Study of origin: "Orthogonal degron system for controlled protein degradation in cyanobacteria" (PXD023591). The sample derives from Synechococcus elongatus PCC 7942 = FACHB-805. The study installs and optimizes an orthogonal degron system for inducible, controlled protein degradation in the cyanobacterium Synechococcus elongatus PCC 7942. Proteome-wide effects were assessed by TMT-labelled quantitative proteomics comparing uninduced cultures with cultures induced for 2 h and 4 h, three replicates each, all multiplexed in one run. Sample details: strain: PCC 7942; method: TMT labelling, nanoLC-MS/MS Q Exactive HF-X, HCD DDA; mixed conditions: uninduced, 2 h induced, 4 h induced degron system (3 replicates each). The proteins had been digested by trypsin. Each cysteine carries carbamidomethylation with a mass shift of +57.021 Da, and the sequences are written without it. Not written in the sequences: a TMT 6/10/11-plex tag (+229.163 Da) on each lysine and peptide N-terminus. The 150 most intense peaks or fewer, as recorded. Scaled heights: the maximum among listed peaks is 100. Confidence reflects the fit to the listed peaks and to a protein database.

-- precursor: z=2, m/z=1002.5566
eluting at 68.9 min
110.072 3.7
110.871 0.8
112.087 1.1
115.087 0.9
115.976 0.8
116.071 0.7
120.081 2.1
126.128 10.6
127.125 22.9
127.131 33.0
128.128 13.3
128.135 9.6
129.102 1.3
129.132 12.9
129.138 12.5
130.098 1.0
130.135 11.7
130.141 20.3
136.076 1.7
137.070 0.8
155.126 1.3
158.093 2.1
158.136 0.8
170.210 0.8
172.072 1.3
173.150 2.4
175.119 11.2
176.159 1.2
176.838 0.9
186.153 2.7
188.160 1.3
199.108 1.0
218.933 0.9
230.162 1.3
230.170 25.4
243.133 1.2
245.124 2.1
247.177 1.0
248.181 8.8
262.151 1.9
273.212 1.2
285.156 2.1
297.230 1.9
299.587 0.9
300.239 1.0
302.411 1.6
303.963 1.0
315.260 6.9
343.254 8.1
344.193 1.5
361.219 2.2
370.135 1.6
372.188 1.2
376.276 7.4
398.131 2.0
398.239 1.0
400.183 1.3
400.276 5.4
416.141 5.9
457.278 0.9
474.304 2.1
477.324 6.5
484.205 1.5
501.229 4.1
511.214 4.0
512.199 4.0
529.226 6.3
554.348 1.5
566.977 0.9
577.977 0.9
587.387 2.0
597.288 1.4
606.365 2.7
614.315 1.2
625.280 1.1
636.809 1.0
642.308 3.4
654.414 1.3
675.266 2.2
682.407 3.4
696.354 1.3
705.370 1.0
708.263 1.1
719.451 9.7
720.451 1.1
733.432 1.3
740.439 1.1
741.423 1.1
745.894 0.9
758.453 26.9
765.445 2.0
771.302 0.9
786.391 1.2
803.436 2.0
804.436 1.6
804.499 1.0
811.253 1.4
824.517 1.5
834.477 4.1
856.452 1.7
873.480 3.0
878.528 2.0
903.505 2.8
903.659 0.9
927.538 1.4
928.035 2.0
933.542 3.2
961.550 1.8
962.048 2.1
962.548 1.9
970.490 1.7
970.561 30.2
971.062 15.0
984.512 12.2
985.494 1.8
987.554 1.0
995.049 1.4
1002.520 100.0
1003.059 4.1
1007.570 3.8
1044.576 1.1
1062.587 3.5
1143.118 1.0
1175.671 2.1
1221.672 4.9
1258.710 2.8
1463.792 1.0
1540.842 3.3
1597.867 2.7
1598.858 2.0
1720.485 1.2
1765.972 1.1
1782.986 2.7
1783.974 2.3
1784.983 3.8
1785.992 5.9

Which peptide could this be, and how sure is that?
LGPGQM[+15.9949]IEVDLETK
Posterior probability: 99%

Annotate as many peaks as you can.
m/z 127.131: reporter ion
m/z 970.561: prec-CH4SO^2
m/z 230.170: whole tag
m/z 127.125: reporter ion
m/z 130.141: reporter ion
m/z 971.062: prec-CH4SO^2 M+1
m/z 128.128: reporter ion
m/z 129.132: reporter ion
m/z 129.138: reporter ion
m/z 130.135: reporter ion
m/z 126.128: reporter ion
m/z 719.451: y4
m/z 128.135: reporter ion
m/z 343.254: b1
m/z 376.276: y1
m/z 315.260: a1
m/z 477.324: y2
m/z 400.276: b2
m/z 1221.672: b10-CH4SO
m/z 834.477: y5
m/z 1007.570: b8-CH4SO
m/z 1062.587: y7
m/z 682.407: b5
m/z 1540.842: y12-CH4SO
m/z 933.542: y6
m/z 1258.710: y9-CH4SO
m/z 606.365: y3
m/z 1597.867: y13-CH4SO
m/z 1175.671: y8
m/z 1598.858: y13-CH4SO M+1
m/z 765.445: b6-CH4SO
m/z 878.528: b7-CH4SO
m/z 554.348: b4
m/z 654.414: a5
m/z 720.451: y4 M+1
m/z 1044.576: y7-H2O
m/z 1463.792: b12-CH4SO

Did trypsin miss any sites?
Missed cleavages: none.